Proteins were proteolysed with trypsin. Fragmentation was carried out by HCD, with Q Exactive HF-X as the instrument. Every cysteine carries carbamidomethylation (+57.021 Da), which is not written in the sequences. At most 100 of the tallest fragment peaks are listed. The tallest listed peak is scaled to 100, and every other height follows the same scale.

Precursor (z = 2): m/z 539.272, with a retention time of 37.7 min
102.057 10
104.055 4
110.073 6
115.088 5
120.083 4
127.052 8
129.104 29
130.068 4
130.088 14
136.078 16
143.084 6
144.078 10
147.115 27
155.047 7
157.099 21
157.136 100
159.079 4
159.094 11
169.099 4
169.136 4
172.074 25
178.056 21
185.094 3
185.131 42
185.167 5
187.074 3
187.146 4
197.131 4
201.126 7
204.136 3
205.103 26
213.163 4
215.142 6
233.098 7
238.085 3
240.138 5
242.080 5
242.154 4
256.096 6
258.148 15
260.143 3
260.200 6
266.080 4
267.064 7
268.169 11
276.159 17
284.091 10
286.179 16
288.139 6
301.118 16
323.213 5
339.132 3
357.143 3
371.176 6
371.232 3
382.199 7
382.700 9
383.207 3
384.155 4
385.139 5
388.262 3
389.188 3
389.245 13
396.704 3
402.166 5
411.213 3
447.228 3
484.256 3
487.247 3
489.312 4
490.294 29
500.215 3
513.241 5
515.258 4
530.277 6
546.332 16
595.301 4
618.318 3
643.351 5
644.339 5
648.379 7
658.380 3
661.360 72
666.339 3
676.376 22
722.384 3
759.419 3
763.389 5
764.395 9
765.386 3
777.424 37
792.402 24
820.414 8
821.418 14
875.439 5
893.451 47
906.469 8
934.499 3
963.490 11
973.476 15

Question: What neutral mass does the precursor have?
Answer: M = (m/z − 1.00728) × 2 = 1076.529 Da.

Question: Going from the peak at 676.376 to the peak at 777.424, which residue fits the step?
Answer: The residue mass of threonine (T) is 101.048, which matches the gap of 101.048.

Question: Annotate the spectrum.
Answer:
y1+: 147.115
y2+: 276.159
y3+: 389.245
y4+: 490.294
y5+: 676.376
y6+: 777.424
y7+: 906.469
y8+: 963.490
b2+: 172.074
b3+: 301.118
b4+: 402.166
y1-H2O+: 129.104
y1-NH3+: 130.088
y2-H2O+: 258.148
y3-H2O+: 371.232
y6-H2O+: 759.419
b2-NH3+: 155.047
b3-NH3+: 284.091
b4-H2O+: 384.155
b4-NH3+: 385.139
a2+: 144.078
int TWT-H2O: 371.176
int TWT: 389.188
imm(E): 102.057
imm(W): 159.094

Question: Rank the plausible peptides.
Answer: NGETWTIEK
Est. probability: 0.99

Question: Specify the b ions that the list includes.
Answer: b2, b3 and b4.

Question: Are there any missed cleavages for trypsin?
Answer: No missed cleavages.

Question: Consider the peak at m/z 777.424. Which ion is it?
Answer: Ion: y6+. m/z: 777.424. Corresponds to the last 6 residues (TWTIEK), charge 1+.